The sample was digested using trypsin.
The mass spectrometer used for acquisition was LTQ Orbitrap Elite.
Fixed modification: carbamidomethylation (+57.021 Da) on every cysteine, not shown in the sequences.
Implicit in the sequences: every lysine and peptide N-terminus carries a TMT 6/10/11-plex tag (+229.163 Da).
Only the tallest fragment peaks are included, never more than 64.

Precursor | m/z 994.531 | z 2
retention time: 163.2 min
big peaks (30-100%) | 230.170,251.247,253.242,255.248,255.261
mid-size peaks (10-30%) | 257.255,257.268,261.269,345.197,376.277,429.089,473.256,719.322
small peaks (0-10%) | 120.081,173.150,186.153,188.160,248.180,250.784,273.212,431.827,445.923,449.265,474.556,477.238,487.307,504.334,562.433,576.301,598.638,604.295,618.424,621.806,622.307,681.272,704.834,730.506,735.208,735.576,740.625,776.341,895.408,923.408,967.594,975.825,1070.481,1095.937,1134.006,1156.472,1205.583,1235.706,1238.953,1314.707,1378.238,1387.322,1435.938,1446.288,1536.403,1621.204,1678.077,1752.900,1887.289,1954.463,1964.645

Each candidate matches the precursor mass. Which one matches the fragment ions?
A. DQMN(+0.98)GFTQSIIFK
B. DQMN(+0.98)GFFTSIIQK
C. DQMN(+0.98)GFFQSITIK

(B)
Series b and y, matched ions: 7 for A, 10 for B and 8 for C.

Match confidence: 0.99
Fragment matches:
* 120.081 = imm F
* 230.170 = intact tag
* 345.197 = b(1)
* 376.277 = y(1)
* 473.256 = b(2)
* 487.307 = y(2)-NH3
* 504.334 = y(2)
* 576.301 = a(3)
* 604.295 = b(3)
* 719.322 = b(4)
* 730.506 = y(4)
* 776.341 = b(5)
* 923.408 = b(6)
* 1070.481 = b(7)